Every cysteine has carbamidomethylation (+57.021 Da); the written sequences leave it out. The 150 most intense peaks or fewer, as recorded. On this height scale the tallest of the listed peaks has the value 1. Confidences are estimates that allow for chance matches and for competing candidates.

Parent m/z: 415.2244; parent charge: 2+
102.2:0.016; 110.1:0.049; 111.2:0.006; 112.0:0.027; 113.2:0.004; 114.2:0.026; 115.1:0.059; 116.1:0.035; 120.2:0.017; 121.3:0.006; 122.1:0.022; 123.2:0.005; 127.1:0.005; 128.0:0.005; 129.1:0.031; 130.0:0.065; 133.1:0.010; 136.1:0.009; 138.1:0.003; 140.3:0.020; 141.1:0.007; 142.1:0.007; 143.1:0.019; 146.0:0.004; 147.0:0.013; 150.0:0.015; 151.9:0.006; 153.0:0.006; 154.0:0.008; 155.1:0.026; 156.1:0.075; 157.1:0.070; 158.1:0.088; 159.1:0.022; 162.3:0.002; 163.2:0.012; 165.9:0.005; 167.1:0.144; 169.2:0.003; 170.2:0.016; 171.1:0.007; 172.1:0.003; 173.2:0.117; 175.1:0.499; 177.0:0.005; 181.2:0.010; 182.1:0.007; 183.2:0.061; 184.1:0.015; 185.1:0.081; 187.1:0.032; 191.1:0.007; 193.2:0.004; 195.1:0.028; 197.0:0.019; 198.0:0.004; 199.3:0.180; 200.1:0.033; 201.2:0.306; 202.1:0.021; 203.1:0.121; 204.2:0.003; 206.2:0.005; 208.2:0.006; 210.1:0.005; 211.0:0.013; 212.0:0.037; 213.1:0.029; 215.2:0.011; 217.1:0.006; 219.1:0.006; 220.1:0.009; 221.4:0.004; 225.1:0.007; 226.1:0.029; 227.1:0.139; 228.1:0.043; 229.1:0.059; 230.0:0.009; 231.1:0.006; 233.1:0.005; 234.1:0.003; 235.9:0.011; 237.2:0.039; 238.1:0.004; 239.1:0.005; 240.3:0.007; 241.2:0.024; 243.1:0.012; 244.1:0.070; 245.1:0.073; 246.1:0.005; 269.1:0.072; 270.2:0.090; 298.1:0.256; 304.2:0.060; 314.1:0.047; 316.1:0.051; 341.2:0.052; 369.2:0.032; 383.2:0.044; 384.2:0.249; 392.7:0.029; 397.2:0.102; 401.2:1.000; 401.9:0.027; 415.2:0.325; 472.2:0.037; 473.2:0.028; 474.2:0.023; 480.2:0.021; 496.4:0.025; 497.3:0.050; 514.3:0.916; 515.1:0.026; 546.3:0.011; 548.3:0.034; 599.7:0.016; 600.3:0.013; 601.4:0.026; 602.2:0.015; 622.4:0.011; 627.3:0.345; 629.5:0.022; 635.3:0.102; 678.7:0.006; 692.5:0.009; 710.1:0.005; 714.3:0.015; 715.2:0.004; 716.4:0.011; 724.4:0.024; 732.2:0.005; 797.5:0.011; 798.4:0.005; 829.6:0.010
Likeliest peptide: DSILPER
Estimated probability: 75%
Not ruled out: DSIIPER, 20%
These differ only by I and L, which have the same mass.
Observed mass: 828.434 Da
Peak assignments (top candidate): 158.1: y1-NH3, 175.1: y1 or a2, 185.1: b2-H2O, 203.1: b2, 298.1: b3-H2O, 304.2: y2, 316.1: b3, 383.2: y3-H2O, 384.2: y3-NH3, 401.2: y3, 497.3: y4-NH3, 514.3: y4, 627.3: y5

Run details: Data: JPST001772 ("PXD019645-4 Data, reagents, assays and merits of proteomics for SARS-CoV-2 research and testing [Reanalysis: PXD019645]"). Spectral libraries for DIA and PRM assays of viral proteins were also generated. Peptides were produced with trypsin as the protease. Analysis was carried out on Orbitrap Fusion Lumos. Low-resolution MS/MS; allow 0.5 m/z on fragment masses.